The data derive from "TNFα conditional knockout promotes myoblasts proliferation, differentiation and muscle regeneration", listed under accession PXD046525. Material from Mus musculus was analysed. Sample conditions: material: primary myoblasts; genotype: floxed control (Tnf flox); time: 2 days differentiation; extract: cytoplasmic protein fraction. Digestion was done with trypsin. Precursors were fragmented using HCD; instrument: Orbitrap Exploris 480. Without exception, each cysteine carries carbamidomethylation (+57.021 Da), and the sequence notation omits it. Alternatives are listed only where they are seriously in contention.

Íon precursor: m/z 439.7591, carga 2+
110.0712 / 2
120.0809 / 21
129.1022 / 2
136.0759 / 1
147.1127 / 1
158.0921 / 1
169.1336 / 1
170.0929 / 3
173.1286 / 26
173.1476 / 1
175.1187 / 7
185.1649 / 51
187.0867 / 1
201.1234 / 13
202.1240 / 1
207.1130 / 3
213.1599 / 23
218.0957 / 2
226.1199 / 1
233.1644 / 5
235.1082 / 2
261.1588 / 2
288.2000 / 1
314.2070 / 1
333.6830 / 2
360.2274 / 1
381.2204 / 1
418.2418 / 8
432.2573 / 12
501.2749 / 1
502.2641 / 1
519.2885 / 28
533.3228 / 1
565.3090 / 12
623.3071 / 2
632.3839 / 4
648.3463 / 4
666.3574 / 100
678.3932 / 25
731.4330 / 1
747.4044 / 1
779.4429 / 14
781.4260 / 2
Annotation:
mz,ion
120.0809,imm F
158.0921,y1-17
173.1286,int. SL-28
175.1187,y1
185.1649,a2
201.1234,int. SL
207.1130,int. FS-28
213.1599,b2
233.1644,int. LF-28
235.1082,int. FS
261.1588,int. LF
288.2000,y2
333.6830,y6^2
360.2274,b3
381.2204,y7-18^2
432.2573,y4
501.2749,y5-18
502.2641,y5-17
519.2885,y5
648.3463,y6-18
666.3574,y6
779.4429,y7
Interpretation: VLFSGSLR (99%)
Molecular formula: C40H67N11O11; Calculated monoisotopic mass: 877.5022 Da; Precursor error: +1.7 ppm; Share of listed intensity explained: 81%; Bonds covered: 6 of 7; Precursor neutral mass: 877.504 Da; Order taken from the database: G5-S6